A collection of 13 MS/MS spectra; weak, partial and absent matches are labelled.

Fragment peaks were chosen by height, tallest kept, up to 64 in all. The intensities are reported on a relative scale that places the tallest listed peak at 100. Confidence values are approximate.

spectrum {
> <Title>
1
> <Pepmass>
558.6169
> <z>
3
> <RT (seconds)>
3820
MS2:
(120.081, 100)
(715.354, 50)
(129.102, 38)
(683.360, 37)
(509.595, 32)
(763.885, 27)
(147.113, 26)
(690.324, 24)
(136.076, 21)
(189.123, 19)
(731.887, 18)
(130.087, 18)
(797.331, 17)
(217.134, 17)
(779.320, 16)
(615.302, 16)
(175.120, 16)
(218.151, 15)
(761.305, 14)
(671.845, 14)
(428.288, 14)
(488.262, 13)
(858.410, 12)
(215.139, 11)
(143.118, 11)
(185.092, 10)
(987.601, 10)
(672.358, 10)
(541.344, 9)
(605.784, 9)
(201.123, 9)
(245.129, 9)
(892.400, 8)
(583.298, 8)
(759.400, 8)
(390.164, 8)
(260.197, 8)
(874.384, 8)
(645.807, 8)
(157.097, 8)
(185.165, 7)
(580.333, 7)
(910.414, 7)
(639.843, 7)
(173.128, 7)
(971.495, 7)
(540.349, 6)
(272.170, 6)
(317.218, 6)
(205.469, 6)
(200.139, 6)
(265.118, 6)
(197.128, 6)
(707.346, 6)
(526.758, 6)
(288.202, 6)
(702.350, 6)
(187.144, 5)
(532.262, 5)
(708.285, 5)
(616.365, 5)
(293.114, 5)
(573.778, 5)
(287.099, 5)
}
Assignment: FPSLLTH[+57.0215]NENM[+15.9949]VAK, probability 65%; else something else, probability 35%
Fragment matches: 120.081 -> Imm-F, 129.102 -> y1-H2O, 130.087 -> y1-NH3, 147.113 -> y1, 200.139 -> y2-H2O, 201.123 -> y2-NH3, 217.134 -> a2, 218.151 -> y2, 245.129 -> b2, 317.218 -> y3, 509.595 -> y13^3, 583.298 -> y10-CH4SO^2, 615.302 -> y10^2, 639.843 -> y11-CH4SO^2, 671.845 -> y11^2, 683.360 -> y12-CH4SO^2, 707.346 -> y6, 715.354 -> y12^2, 731.887 -> y13-CH4SO^2, 763.885 -> y13^2

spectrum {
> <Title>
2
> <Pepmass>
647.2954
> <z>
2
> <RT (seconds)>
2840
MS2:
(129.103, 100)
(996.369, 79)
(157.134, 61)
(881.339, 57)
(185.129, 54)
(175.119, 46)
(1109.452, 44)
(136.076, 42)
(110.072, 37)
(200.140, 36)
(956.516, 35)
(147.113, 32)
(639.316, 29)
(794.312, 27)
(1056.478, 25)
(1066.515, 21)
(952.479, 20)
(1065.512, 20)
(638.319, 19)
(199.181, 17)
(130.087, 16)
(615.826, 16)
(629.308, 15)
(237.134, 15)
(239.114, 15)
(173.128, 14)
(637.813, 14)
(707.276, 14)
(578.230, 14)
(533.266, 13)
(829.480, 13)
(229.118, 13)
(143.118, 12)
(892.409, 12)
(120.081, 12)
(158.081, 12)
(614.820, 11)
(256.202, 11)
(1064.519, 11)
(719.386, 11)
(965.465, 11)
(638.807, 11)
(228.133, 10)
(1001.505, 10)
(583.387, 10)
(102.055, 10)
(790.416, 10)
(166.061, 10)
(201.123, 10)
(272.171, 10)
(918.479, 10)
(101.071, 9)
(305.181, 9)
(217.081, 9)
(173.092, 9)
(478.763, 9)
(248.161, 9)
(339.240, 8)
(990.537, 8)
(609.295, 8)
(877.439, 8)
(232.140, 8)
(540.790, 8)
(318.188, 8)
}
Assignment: ALLDSSENC[+71.0371]DR, probability 70%; else something else, probability 30%
Fragment matches: 102.055 -> Imm-E, 157.134 -> a2, 175.119 -> y1, 185.129 -> b2, 578.230 -> y4, 707.276 -> y5, 794.312 -> y6, 881.339 -> y7, 996.369 -> y8, 1109.452 -> y9

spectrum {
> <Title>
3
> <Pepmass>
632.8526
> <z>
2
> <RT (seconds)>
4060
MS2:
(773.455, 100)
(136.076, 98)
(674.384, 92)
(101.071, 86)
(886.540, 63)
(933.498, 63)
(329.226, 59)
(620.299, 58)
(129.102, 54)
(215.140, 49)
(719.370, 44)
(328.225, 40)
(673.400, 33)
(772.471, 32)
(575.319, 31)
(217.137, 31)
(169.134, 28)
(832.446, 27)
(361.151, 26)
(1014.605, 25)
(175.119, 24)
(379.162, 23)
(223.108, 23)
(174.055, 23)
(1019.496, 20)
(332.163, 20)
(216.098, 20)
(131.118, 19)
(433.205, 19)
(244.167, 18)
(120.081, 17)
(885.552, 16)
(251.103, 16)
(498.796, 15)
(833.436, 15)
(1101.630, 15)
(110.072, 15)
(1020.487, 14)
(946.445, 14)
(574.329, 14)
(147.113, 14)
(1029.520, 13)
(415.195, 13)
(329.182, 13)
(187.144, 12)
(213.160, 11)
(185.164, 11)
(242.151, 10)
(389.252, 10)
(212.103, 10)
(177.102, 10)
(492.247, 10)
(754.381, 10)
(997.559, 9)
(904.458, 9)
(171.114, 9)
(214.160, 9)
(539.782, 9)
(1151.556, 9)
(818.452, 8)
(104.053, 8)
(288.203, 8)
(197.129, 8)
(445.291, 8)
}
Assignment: YSQLVVE[+57.0215]TIR, probability 90%
Fragment matches: 101.071 -> Imm-Q, 136.076 -> Imm-Y, 175.119 -> y1, 223.108 -> a2, 251.103 -> b2, 288.203 -> y2, 329.182 -> y5-NH3^2, 361.151 -> b3-H2O, 379.162 -> b3, 389.252 -> y3, 492.247 -> b4, 498.796 -> y8-H2O^2, 575.319 -> y4, 674.384 -> y5, 773.455 -> y6, 886.540 -> y7, 997.559 -> y8-NH3, 1014.605 -> y8, 1101.630 -> y9

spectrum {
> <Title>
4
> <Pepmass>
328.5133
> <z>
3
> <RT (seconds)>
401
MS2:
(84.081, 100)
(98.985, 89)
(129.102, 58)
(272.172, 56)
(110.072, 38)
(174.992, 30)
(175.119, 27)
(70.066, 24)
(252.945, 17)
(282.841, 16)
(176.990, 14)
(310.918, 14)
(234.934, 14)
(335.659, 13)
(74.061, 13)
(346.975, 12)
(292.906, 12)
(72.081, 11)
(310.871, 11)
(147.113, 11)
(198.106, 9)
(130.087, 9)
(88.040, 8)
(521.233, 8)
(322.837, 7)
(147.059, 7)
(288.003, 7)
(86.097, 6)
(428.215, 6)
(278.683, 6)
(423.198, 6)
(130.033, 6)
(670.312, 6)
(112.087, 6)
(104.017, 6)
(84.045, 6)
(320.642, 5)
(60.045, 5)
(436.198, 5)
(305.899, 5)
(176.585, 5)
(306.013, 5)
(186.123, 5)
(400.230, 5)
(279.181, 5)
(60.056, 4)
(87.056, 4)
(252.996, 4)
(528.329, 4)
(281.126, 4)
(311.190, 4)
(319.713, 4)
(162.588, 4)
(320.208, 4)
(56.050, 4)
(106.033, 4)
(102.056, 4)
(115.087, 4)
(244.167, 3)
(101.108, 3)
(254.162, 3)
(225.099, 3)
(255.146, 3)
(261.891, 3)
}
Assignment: KGKPHC[+71.0371]SR, probability 60%; else something else, probability 40%
Fragment matches: 60.045 -> Imm-S, 70.066 -> Imm-P, 84.081 -> Imm-K-NH3, 101.108 -> a1, 110.072 -> Imm-H, 112.087 -> Imm-R-NH3, 175.119 -> y1, 186.123 -> b2, 322.837 -> parent-NH3^3, 335.659 -> y5^2, 428.215 -> y7^2, 436.198 -> y3, 670.312 -> y5

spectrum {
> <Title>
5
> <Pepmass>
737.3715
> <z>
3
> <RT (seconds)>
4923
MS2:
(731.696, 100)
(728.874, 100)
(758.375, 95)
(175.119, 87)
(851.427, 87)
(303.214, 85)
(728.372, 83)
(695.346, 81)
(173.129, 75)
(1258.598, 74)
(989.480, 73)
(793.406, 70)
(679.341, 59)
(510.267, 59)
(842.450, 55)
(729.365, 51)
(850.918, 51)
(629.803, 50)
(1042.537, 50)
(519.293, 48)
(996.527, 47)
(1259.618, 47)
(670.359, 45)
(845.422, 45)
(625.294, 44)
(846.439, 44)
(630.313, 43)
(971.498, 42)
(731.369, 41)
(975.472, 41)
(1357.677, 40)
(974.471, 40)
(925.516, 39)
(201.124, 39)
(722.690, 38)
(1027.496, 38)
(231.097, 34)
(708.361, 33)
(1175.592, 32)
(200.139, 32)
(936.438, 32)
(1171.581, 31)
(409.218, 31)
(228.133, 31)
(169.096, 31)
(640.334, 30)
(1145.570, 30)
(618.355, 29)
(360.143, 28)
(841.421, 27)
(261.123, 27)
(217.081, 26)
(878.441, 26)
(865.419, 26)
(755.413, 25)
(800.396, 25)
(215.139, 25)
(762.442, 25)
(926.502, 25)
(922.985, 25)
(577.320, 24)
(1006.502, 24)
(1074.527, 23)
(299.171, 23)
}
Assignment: RPTPQDSPIFLPVDDTSFR and a sodium ion in place of a proton (+21.982 Da), position not fixed by the fragments, probability 40%; else something else, probability 60%
Fragment matches: 175.119 -> y1, 409.218 -> y3, 510.267 -> y4, 625.294 -> y5, 695.346 -> b6, 731.369 -> parent-H2O^3, 731.696 -> parent-NH3^3, 758.375 -> y13^2, 793.406 -> b14^2, 850.918 -> b15^2, 851.427 -> b15^2 M+1, 936.438 -> b17-NH3^2, 1027.496 -> y18^2

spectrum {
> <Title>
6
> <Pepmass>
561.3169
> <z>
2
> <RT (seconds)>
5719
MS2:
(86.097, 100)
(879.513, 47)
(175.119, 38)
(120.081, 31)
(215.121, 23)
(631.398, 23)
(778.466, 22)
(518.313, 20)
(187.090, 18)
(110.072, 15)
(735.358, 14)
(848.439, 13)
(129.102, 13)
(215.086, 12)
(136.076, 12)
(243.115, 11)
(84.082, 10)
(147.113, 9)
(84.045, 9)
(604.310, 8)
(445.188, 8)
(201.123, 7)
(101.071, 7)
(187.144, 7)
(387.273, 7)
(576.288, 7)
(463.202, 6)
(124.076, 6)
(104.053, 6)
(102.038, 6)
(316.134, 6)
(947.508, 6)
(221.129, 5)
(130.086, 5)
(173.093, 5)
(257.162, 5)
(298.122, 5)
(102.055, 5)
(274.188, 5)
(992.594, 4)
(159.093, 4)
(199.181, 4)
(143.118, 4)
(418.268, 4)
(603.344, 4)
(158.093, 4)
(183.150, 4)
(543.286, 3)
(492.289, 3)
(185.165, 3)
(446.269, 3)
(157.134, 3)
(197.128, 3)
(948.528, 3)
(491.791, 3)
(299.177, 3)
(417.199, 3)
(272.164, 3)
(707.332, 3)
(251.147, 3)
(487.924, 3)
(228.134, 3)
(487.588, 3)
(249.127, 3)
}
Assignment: no reliable match

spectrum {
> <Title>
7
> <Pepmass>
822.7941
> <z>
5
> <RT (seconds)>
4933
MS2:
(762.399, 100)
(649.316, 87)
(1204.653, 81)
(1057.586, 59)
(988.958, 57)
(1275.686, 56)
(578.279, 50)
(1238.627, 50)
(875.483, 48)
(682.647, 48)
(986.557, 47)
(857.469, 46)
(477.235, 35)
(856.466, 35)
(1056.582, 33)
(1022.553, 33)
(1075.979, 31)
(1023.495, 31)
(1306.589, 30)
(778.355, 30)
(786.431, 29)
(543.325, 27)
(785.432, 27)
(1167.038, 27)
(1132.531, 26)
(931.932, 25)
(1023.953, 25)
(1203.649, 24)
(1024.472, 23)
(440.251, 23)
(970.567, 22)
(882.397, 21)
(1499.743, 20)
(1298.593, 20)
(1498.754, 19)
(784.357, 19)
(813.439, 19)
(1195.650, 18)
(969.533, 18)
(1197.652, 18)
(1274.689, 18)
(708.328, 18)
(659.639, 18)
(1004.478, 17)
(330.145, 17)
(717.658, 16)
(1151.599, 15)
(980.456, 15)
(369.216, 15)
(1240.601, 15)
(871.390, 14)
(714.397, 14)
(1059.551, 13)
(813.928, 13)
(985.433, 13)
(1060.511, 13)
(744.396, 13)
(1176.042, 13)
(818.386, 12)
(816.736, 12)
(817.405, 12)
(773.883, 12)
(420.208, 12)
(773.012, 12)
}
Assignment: SNNTSKPSHSVDAHTAEVNC[+71.0371]LSFNPYSEFILATGSADK, probability 40%; else something else, probability 60%
Fragment matches: 420.208 -> y4, 477.235 -> y5, 578.279 -> y6, 649.316 -> y7, 659.639 -> b19^3, 717.658 -> b20^3, 744.396 -> y8-H2O, 762.399 -> y8, 784.357 -> b22^3, 857.469 -> y9-H2O, 871.390 -> b24^3, 875.483 -> y9, 882.397 -> b17^2, 931.932 -> b18^2, 980.456 -> b19-NH3^2, 988.958 -> b19^2, 1022.553 -> y10, 1075.979 -> b20^2, 1132.531 -> b21^2, 1151.599 -> y11, 1167.038 -> b22-H2O^2, 1176.042 -> b22^2, 1238.627 -> y12, 1306.589 -> b24^2, 1498.754 -> y14

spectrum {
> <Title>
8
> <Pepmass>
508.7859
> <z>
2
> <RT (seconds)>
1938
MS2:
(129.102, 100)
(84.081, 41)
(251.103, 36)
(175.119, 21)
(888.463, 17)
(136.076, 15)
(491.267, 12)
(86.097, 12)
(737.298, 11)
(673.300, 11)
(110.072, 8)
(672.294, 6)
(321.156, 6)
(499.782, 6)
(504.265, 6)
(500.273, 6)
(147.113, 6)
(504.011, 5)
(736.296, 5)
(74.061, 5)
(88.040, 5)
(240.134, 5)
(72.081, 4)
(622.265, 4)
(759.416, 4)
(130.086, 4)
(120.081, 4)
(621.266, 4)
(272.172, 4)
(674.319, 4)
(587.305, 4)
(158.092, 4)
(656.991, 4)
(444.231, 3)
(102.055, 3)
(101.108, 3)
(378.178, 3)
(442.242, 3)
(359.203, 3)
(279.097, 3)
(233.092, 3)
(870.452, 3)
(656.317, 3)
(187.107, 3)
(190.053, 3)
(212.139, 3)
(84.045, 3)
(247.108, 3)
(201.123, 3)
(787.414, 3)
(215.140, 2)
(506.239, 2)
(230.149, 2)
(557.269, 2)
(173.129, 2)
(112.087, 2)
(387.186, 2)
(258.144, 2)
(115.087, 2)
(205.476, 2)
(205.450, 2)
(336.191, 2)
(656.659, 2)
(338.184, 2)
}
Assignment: KTLQKC[+57.0215]E[-18.0106]K, probability 75%; else something else, probability 25%
Fragment matches: 74.061 -> Imm-T, 84.045 -> Imm-Q-NH3, 84.081 -> Imm-K-NH3, 86.097 -> Imm-L/I, 101.108 -> a1, 129.102 -> y1-H2O, 130.086 -> y1-NH3, 147.113 -> y1, 212.139 -> b2-H2O, 230.149 -> b2, 240.134 -> y2-H2O, 258.144 -> y2, 499.782 -> parent-H2O^2, 500.273 -> parent-NH3^2, 656.317 -> y5-H2O, 674.319 -> y5, 759.416 -> b6, 787.414 -> y6, 870.452 -> b7, 888.463 -> y7

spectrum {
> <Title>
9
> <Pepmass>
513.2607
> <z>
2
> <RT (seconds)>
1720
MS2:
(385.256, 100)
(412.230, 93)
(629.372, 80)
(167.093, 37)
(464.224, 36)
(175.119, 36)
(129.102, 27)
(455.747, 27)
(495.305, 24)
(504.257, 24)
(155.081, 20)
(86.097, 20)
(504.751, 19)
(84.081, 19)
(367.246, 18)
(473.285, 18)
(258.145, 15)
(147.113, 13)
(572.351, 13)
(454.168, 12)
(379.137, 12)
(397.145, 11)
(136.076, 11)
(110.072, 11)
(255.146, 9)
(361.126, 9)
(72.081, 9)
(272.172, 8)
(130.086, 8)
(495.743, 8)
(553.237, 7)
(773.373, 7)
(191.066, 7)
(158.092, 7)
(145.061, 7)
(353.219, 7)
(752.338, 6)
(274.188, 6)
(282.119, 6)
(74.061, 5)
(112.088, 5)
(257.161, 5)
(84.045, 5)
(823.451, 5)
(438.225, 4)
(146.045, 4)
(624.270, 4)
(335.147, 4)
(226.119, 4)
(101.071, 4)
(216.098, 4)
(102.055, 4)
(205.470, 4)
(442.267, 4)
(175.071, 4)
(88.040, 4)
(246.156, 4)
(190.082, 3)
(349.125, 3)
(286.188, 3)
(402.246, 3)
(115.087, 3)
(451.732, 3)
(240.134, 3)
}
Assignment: DSH[+57.0215]GVAQVR, probability 75%; else something else, probability 25%
Fragment matches: 72.081 -> Imm-V, 84.045 -> Imm-Q-NH3, 88.040 -> a1, 101.071 -> Imm-Q, 110.072 -> Imm-H, 112.088 -> Imm-R-NH3, 158.092 -> y1-NH3, 175.071 -> a2, 175.119 -> y1, 257.161 -> y2-NH3, 274.188 -> y2, 282.119 -> SH[+57.0215] internal, 379.137 -> b3-H2O, 397.145 -> b3, 402.246 -> y3, 412.230 -> y7^2, 454.168 -> b4, 455.747 -> y8^2, 473.285 -> y4, 504.257 -> parent-H2O^2, 504.751 -> parent-NH3^2, 553.237 -> b5, 572.351 -> y5, 624.270 -> b6, 629.372 -> y6, 752.338 -> b7, 823.451 -> y7

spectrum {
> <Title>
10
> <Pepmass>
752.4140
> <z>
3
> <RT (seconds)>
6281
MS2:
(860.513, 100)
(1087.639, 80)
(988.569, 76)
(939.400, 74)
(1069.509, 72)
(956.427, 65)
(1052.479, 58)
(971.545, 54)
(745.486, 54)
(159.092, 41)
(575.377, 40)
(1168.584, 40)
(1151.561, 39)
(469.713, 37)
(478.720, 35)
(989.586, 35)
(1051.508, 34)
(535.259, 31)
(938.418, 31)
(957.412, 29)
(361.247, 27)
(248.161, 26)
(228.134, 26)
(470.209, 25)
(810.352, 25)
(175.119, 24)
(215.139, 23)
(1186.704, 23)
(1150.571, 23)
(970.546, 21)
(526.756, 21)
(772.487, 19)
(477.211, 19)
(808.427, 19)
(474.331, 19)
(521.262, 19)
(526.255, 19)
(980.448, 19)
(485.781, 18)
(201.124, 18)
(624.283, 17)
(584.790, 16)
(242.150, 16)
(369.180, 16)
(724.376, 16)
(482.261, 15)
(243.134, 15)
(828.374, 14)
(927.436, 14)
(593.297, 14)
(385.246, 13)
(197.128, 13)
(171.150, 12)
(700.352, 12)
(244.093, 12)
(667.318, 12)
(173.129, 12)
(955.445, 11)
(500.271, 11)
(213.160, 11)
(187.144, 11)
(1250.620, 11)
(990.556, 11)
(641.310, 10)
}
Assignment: QLN[+0.9840]HFWEIVVQDGITLITK, probability 95%
Fragment matches: 159.092 -> Imm-W, 187.144 -> IT-CO internal, 197.128 -> IT-H2O internal, 213.160 -> IV internal, 215.139 -> IT internal, 228.134 -> VQ internal, 242.150 -> b2, 243.134 -> EI internal, 244.093 -> QD internal, 248.161 -> y2, 361.247 -> y3, 385.246 -> GITL internal, 469.713 -> b7-H2O^2, 470.209 -> b7-NH3^2, 474.331 -> y4, 477.211 -> b4-NH3, 478.720 -> b7^2, 485.781 -> y9-H2O^2, 526.255 -> b8-H2O^2, 526.756 -> b8-NH3^2, 535.259 -> b8^2, 575.377 -> y5, 584.790 -> b9^2, 624.283 -> b5-NH3, 641.310 -> b5, 745.486 -> y7, 810.352 -> b6-NH3, 860.513 -> y8, 938.418 -> b7-H2O, 939.400 -> b7-NH3, 956.427 -> b7, 970.546 -> y9-H2O, 971.545 -> y9-NH3, 988.569 -> y9, 1051.508 -> b8-H2O, 1052.479 -> b8-NH3, 1069.509 -> b8, 1087.639 -> y10, 1150.571 -> b9-H2O, 1151.561 -> b9-NH3, 1168.584 -> b9, 1186.704 -> y11, 1250.620 -> b10-NH3

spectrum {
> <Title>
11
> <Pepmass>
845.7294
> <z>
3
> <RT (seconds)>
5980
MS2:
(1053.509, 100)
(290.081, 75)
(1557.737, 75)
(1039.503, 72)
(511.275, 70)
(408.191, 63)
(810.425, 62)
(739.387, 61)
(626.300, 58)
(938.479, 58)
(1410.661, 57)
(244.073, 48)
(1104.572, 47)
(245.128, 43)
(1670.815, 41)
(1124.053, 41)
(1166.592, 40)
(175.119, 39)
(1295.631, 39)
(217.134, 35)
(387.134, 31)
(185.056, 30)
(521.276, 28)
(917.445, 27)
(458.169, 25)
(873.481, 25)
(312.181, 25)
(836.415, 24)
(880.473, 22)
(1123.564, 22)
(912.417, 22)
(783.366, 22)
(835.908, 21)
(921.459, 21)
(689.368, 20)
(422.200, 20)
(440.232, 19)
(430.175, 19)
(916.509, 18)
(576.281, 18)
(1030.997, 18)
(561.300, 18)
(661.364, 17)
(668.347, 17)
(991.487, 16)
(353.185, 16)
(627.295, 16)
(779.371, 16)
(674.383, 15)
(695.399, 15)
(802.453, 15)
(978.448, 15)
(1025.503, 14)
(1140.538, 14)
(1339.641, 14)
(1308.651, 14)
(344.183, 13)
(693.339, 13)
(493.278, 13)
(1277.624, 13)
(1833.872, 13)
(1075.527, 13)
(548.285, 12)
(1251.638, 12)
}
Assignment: unidentified

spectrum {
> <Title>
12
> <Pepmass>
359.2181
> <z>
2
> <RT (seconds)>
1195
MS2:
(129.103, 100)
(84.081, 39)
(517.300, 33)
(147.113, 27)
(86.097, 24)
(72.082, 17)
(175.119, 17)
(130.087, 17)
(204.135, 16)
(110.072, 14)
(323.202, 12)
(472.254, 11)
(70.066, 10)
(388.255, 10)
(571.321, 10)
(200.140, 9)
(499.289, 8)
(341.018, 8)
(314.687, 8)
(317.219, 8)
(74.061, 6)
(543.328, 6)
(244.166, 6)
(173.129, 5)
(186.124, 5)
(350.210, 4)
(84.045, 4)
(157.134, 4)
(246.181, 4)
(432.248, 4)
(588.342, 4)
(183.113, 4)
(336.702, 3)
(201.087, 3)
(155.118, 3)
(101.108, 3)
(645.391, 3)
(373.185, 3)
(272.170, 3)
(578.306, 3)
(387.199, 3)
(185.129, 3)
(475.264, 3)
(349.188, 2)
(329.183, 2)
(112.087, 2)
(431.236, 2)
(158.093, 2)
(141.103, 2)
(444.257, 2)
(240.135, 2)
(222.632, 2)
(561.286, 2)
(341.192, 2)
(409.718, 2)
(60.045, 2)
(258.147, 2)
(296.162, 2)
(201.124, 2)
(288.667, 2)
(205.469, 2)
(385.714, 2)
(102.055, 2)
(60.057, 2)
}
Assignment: AKEALGK at M+1, probability 90%
Fragment matches: 84.045 -> Imm-E-H2O, 84.081 -> Imm-K-NH3, 86.097 -> Imm-L/I, 101.108 -> Imm-K, 102.055 -> Imm-E, 129.103 -> y1-H2O, 130.087 -> y1-NH3, 147.113 -> y1, 183.113 -> b2-NH3, 186.124 -> y2-H2O, 200.140 -> b2, 204.135 -> y2, 314.687 -> y6-NH3^2, 317.219 -> y3, 323.202 -> y6^2, 329.183 -> b3, 350.210 -> parent-NH3^2, 388.255 -> y4, 499.289 -> y5-H2O, 517.300 -> y5, 645.391 -> y6

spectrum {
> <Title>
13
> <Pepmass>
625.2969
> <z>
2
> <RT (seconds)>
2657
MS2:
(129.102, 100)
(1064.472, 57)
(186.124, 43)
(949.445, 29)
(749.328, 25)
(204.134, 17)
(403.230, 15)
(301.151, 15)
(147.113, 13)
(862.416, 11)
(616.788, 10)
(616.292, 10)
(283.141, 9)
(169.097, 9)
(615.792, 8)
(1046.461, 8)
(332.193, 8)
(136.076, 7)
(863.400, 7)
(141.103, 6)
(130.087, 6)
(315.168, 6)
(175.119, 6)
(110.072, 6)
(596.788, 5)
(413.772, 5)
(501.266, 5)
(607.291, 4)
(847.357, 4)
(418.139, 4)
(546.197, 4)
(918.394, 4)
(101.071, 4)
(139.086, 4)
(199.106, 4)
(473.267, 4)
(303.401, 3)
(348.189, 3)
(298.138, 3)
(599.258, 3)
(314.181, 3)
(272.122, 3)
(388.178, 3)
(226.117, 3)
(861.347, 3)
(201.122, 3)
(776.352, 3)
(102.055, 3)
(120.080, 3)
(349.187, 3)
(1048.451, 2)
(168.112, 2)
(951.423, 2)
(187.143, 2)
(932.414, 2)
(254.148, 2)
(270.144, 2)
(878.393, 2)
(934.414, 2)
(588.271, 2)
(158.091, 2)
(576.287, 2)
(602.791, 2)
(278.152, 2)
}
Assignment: KAC[+47.9847]KYFEQGK, probability 30%; else something else, probability 70%
Fragment matches: 101.071 -> Imm-Q, 102.055 -> Imm-E, 120.080 -> Imm-F, 129.102 -> y1-H2O, 130.087 -> y1-NH3, 136.076 -> Imm-Y, 147.113 -> y1, 186.124 -> y2-H2O, 204.134 -> y2, 314.181 -> y3-H2O, 315.168 -> y3-NH3, 332.193 -> y3, 616.292 -> parent-H2O^2, 616.788 -> parent-NH3^2, 918.394 -> b7, 1046.461 -> b8

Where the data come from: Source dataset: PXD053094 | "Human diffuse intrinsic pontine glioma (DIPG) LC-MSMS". Sample organism: Homo sapiens. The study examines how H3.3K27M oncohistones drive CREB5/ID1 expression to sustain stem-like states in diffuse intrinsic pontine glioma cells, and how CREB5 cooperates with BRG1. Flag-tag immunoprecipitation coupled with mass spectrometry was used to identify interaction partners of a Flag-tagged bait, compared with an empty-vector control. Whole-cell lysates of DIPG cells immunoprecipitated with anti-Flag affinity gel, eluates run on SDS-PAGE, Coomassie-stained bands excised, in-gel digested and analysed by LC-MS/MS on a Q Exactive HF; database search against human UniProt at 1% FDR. Experimental condition: material: anti-Flag immunoprecipitate from whole-cell lysate; extract: Flag affinity pull-down, SDS-PAGE gel bands. Enzyme used for proteolysis: trypsin. Instrument = Q Exactive HF; fragmentation = HCD.